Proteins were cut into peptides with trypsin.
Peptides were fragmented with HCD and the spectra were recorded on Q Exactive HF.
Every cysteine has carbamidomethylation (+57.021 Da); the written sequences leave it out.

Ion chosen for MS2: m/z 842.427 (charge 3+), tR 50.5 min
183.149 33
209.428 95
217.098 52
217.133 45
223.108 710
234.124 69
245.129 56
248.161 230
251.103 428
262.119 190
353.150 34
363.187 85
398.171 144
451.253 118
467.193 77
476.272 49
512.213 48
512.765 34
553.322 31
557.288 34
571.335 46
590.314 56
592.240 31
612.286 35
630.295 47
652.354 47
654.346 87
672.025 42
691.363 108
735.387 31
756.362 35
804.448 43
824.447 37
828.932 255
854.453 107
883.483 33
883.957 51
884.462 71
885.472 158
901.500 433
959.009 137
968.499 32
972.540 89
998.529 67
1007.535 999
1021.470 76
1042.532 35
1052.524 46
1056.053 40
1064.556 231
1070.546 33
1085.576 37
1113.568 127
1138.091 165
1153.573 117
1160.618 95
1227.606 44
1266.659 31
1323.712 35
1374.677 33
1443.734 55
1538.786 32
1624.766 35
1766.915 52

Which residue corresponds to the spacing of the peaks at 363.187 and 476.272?
With a residue mass of 113.084, leucine or isoleucine (L/I) matches the gap of 113.085.

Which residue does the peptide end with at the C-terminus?
K = lysine.

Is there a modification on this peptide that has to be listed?
None.

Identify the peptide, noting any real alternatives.
SYFNPFLGRPADSTAPLTNIDTK
Chance of being right: 99%
Runners-up: -

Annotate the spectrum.
* 248.161 = y2
* 363.187 = y3
* 476.272 = y4
* 590.314 = y5
* 691.363 = y6
* 804.448 = y7
* 901.500 = y8
* 451.253 = y8(2+)
* 972.540 = y9
* 1160.618 = y11
* 1443.734 = y14
* 828.932 = y16(2+)
* 885.472 = y17(2+)
* 959.009 = y18(2+)
* 1007.535 = y19(2+)
* 1064.556 = y20(2+)
* 1138.091 = y21(2+)
* 251.103 = b2
* 398.171 = b3
* 512.213 = b4
* 1624.766 = b15
* 883.483 = y8-H2O
* 998.529 = y19-H2O(2+)
* 592.240 = b5-NH3
* 223.108 = a2
* 217.133 = internal PF-CO
* 234.124 = internal FN-CO
* 245.129 = internal PF
* 262.119 = internal FN
* 571.335 = internal PFLGR
* 654.346 = internal PLTNID

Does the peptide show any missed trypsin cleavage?
None present.

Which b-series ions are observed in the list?
b2, b3, b4 and b15.

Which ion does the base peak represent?
The identity of the m/z 1007.535 peak is y19(2+): the last 19 residues (PFLGRPADSTAPLTNIDTK), charge 2+.